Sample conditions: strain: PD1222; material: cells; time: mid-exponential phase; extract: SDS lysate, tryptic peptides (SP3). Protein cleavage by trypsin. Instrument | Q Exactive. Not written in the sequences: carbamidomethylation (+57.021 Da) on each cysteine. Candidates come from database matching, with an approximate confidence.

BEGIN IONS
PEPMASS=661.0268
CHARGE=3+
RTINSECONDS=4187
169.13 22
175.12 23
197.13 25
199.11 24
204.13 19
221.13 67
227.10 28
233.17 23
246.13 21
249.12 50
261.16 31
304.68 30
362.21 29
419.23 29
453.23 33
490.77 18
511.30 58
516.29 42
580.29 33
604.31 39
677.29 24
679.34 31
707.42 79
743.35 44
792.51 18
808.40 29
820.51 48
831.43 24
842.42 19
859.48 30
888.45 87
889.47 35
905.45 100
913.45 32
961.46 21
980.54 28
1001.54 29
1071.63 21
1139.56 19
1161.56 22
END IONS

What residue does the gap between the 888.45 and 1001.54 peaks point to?
The spacing of 113.09 matches leucine or isoleucine (L/I), whose residue mass is 113.08.

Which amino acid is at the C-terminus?
Lysine, written K.

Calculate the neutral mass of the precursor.
1980.059 Da. Working: subtract the proton mass 1.00728 from the m/z, then multiply by 3.

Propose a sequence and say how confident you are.
TRPGVPVICIGNLNAGGTGK, secure, 99%

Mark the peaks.
204.13 = y2; 362.21 = y4; 419.23 = y5; 604.31 = y7; 831.43 = y9; 888.45 = y10; 1001.54 = y11; 1161.56 = y12; 511.30 = b5; 304.68 = b6++; 707.42 = b7; 820.51 = b8; 980.54 = b9; 490.77 = b9++; 889.47 = b18++; 792.51 = a8; 169.13 = int(VP-CO); 197.13 = int(VP)
Probably mixed in: NHTVQYVAYPEYPFPR, charge 3, m/z 660.99; its peaks: 175.12 = y1; 516.29 = y4; 580.29 = b5; 743.35 = b6; 808.40 = y6; 842.42 = b7; 905.45 = y7; 913.45 = b8; 1139.56 = y9